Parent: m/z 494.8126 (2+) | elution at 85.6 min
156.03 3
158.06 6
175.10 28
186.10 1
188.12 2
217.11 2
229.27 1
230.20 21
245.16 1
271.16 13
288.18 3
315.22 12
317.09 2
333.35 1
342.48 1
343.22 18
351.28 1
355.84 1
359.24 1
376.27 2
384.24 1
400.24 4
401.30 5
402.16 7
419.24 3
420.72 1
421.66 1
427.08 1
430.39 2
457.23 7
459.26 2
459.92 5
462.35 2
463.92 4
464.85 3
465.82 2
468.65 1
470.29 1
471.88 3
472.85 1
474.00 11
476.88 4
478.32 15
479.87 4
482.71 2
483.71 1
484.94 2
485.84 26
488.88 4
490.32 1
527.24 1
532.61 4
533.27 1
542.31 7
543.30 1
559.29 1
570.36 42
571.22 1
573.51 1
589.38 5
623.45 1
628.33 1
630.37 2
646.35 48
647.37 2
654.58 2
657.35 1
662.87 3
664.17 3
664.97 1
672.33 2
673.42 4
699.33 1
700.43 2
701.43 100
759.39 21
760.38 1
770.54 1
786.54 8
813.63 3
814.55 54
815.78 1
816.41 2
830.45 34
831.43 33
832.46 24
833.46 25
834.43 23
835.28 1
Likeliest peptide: (+229.16)-LGGIMLR (very strong, 99%)
Molecular formula: C41[13C]4H82N11[15N]O10S | Theoretical neutral mass: 987.6102 Da | Explained intensity: 55% | Bond coverage: 6 of 6 | Organism: Homo sapiens | Measured neutral mass: 987.611 Da
Fragment matches:
701.43 b5
814.55 b6
646.35 y6
570.36 b4
175.10 y1
485.84 parent-H2O 2+
343.22 b1
271.16 y2-NH3
315.22 a1
786.54 a6
402.16 y3-NH3
457.23 b3
158.06 y1-NH3
401.30 y3-H2O
589.38 y5
400.24 b2
673.42 a5
419.24 y3
288.18 y2
647.37 y6 isotope
571.22 b4 isotope

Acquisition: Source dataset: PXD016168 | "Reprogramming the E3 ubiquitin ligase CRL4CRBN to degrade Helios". Material from Homo sapiens was analysed. Digestion protease: trypsin. The peptide ions were fragmented by CID; the mass spectrometer was Orbitrap Fusion Lumos. Low-resolution MS/MS; allow 0.5 m/z on fragment masses.